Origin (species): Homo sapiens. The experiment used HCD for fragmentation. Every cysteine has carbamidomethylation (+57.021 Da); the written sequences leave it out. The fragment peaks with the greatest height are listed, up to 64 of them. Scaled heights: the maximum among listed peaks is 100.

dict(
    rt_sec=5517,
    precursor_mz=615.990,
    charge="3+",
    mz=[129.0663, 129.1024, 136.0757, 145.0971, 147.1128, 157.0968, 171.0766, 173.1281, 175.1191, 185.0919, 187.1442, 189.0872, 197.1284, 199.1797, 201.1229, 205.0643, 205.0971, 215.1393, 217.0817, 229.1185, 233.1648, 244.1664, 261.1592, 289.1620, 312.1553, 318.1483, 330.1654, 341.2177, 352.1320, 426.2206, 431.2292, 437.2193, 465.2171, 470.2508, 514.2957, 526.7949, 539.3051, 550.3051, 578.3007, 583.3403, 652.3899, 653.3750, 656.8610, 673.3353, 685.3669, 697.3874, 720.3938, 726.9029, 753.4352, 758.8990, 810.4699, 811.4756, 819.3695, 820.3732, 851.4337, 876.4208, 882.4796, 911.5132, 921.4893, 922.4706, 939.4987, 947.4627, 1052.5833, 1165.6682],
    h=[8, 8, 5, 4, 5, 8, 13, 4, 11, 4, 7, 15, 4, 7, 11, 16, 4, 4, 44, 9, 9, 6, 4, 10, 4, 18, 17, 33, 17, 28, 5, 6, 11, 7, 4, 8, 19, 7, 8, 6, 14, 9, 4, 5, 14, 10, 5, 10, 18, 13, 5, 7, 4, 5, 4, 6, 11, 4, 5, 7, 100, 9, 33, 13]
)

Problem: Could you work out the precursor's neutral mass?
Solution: Applying (m/z − 1.00728) × 3 yields 1844.948 Da.

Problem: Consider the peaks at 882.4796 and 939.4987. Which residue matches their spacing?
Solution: Observed 57.0191, residue mass 57.0215, matched to glycine (G).

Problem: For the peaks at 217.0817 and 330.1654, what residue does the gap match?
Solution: A residue mass of 113.0841, that of leucine or isoleucine (L/I), matches the observed gap of 113.0837.

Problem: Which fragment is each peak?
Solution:
175.1191 → y1
289.1620 → y2
426.2206 → y3
539.3051 → y4
652.3899 → y5
753.4352 → y6
882.4796 → y7
939.4987 → y8
470.2508 → y8++
1052.5833 → y9
526.7949 → y9++
1165.6682 → y10
583.3403 → y10++
656.8610 → y11++
685.3669 → y12++
758.8990 → y13++
217.0817 → b2
330.1654 → b3
921.4893 → y8-H2O
922.4706 → y8-NH3
726.9029 → y13-CH4SO++
312.1553 → b3-H2O
189.0872 → a2
187.1442 → int TL-CO
197.1284 → int TL-H2O
201.1229 → int DI-CO
205.0643 → int GM[Oxidation]
205.0971 → int FG
215.1393 → int TL
229.1185 → int DI
233.1648 → int IF-CO
261.1592 → int IF
318.1483 → int GM[Oxidation]L
352.1320 → int FGM[Oxidation]
431.2292 → int GM[Oxidation]LI
465.2171 → int IFGM[Oxidation]

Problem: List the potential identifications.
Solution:
  TDIFGM[Oxidation]LIGETLIHNR, probability 0.99

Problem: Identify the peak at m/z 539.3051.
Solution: The peak at m/z 539.3051 comes from y4, that is, the last 4 residues (IHNR), charge 1+.